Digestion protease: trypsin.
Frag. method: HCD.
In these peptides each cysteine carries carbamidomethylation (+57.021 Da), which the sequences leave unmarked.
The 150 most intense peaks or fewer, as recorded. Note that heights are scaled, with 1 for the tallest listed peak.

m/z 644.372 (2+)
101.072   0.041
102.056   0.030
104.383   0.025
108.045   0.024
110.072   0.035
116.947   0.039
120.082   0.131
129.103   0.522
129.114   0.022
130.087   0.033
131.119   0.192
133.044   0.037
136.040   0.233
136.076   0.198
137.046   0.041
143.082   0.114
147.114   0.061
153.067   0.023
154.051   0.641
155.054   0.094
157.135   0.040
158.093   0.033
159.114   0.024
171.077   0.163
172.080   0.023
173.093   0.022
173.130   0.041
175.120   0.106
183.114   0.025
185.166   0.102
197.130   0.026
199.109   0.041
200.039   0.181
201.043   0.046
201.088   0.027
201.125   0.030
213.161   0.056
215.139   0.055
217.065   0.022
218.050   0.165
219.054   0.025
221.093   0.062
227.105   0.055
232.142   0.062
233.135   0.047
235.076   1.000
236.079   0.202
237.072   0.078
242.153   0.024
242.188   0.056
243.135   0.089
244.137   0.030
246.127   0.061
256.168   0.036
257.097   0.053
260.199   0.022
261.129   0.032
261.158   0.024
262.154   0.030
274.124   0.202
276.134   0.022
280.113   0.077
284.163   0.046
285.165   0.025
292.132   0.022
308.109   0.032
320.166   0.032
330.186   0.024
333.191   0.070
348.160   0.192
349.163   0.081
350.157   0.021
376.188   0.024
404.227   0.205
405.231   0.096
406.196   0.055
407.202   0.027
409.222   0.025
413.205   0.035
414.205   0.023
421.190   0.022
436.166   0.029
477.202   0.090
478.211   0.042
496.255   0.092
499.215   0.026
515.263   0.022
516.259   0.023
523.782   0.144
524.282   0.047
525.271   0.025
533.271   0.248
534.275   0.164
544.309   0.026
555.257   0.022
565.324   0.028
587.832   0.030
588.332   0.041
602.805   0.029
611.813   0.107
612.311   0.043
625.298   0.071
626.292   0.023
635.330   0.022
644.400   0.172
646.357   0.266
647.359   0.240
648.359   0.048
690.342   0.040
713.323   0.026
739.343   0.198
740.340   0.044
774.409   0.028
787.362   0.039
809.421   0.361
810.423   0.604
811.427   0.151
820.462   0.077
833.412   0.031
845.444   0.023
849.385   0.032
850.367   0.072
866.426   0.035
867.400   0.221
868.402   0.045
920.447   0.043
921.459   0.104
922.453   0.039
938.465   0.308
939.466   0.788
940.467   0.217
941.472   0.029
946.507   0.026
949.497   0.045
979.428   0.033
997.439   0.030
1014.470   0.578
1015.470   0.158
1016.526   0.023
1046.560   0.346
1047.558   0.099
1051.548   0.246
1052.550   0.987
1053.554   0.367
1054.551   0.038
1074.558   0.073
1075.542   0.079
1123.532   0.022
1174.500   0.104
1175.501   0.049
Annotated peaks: 102.056 -> immonium E, 120.082 -> immonium F, 129.103 -> y1-H2O, 130.087 -> y1-NH3, 147.114 -> y1, 242.188 -> b2, 260.199 -> y2, 523.782 -> y9 2+, 524.282 -> y9 2+ isotope, 587.832 -> y10 2+, 588.332 -> y10 2+ isotope, 820.462 -> y7, 949.497 -> y8, 1046.560 -> y9, 1047.558 -> y9 isotope
Possible peptides:
* IKPEFAENVLK (low)
Observed mass: 1286.729 Da